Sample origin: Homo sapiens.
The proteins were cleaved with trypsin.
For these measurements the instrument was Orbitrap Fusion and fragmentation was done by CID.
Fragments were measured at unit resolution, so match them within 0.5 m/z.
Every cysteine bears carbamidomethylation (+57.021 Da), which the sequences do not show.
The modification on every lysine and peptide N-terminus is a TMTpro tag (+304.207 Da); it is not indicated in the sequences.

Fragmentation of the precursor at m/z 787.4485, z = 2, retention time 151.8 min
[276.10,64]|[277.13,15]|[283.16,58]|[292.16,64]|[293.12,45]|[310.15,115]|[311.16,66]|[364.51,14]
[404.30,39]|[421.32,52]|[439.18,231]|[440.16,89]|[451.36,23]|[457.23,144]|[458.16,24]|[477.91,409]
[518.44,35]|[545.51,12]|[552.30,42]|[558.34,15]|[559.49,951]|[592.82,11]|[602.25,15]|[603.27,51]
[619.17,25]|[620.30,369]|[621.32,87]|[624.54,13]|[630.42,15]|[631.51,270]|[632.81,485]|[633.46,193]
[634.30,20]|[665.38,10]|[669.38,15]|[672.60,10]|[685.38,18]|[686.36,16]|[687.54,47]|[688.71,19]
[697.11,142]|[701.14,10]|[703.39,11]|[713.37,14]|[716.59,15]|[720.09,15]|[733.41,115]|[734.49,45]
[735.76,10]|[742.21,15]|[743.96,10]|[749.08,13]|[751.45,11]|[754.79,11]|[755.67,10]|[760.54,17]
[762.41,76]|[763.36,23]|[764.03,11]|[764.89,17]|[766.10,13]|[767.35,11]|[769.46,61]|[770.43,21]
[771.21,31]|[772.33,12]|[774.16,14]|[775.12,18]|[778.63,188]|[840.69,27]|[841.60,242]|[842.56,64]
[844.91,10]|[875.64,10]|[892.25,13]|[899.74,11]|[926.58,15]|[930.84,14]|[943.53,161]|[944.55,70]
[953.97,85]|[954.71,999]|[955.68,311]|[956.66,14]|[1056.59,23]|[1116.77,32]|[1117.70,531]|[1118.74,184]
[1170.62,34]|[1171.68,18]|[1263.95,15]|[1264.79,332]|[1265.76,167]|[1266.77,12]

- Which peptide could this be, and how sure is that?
  VNLPLIYFQY
Estimated confidence: 0.99

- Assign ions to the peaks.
  954.71 is b6, 1117.70 is b7, 620.30 is y4, 1264.79 is b8, 955.68 is b6 isotope, 631.51 is b3, 841.60 is b5, 439.18 is y3-H2O, 778.63 is prec-H2O++, 1118.74 is b7 isotope, 1265.76 is b8 isotope, 943.53 is y7, 457.23 is y3, 310.15 is y2, 733.41 is y5, 621.32 is y4 isotope, 944.55 is y7 isotope, 292.16 is y2-H2O, 842.56 is b5 isotope, 603.27 is y4-NH3, 734.49 is y5 isotope, 404.30 is b1, 518.44 is b2, 1170.62 is y9, 458.16 is y3 isotope, 1056.59 is y8, 1171.68 is y9 isotope

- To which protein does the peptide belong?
  Zinc finger BED domain-containing protein 4 (ZBED4, O75132), residues 1162 to 1171.

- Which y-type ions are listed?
  y2, y3, y4, y5, y7, y8 and y9.